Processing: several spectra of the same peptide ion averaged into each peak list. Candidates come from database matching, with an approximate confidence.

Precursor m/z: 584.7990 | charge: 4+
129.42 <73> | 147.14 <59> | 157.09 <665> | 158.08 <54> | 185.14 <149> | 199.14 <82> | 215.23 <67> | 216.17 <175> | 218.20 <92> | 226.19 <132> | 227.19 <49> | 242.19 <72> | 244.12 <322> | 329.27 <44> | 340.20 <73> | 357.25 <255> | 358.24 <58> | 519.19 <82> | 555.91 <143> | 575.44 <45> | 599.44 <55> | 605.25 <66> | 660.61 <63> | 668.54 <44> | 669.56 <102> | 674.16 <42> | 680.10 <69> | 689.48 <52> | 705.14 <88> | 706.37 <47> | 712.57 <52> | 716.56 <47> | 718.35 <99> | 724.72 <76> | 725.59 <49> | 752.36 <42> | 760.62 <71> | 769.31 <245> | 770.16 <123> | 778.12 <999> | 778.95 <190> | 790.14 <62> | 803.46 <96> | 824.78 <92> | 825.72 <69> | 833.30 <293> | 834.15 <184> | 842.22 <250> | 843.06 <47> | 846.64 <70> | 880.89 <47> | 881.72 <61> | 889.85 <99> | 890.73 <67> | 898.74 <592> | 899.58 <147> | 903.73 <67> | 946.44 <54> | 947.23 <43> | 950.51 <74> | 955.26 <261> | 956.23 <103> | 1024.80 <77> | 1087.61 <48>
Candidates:
1. AINEILQPVRDHFNNNNEAK [99%]
PTMs: none
Elemental formula: C100H158N32O33
Cleavages seen: 12 of 19
Fragment assignments:
| m/z | ion |
|---|---|
| 147.14 | y1 |
| 157.09 | a2 |
| 185.14 | b2 |
| 218.20 | y2 |
| 329.27 | y3-H2O |
| 519.19 | y13^3+ |
| 575.44 | y5 |
| 689.48 | y6 |
| 718.35 | y18^3+ |
| 778.12 | y13^2+ |
| 803.46 | y7 |
| 824.78 | b14^2+ |
| 842.22 | y14^2+ |
| 881.72 | b15^2+ |
| 898.74 | y15^2+ |
| 950.51 | y8 |
| 955.26 | y16^2+ |
| 1087.61 | y9 |

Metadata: In terms of species, the sample is from Zea mays. Fragmentation used: HCD. Fragment tolerance: 0.5 m/z.